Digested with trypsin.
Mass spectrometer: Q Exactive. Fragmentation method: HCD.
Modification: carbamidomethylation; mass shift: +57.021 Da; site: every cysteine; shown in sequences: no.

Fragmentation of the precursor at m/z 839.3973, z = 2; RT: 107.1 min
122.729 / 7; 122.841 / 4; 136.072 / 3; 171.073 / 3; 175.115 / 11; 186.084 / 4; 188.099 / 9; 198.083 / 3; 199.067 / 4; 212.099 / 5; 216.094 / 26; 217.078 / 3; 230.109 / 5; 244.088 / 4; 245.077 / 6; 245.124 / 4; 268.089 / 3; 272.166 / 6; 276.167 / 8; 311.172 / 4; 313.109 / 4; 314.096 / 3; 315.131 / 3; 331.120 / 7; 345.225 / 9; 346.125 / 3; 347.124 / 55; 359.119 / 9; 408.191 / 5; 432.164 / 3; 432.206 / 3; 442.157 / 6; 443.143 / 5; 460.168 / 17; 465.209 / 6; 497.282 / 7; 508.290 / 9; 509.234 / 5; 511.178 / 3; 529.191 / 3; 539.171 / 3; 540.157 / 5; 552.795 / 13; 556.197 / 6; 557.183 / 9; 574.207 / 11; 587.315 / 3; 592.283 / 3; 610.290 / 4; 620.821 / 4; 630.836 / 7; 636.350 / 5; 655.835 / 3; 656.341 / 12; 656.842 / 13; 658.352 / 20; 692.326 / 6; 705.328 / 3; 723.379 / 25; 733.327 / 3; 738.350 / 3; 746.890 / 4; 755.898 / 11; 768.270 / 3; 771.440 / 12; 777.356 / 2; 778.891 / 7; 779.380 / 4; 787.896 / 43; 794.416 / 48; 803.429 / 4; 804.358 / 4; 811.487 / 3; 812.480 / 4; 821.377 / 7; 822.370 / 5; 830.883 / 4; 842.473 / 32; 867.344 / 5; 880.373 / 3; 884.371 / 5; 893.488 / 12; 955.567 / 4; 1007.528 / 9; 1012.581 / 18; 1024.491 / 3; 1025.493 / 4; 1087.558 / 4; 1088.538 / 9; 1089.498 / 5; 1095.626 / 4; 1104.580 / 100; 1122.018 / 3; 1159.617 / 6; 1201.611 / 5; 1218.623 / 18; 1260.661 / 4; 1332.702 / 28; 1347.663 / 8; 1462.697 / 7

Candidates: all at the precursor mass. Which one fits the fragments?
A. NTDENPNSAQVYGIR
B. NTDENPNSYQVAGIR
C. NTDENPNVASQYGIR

Answer: C, NTDENPNVASQYGIR.

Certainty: 99%
Assigned peaks:
1104.58 → y10+
794.42 → y7+
216.09 → b2+
723.38 → y6+
1218.62 → y11+
460.17 → b4+
552.80 → y10++
893.49 → y8+
574.21 → b5+
1007.53 → y9+
345.23 → y3+
557.18 → b5-NH3+
508.29 → y4+
359.12 → internal-DEN
1347.66 → y12+
1462.70 → y13+
331.12 → b3+
442.16 → b4-H2O+
556.20 → b5-H2O+
245.08 → internal-DE
867.34 → b8-NH3+
1201.61 → y11-NH3+
636.35 → y5+
884.37 → b8+
443.14 → b4-NH3+
311.17 → internal-PNV
313.11 → b3-H2O+
1087.56 → y10-NH3+
830.88 → precursor-NH3++
314.10 → b3-NH3+
198.08 → b2-H2O+
768.27 → b7-NH3+
346.13 → internal-TDE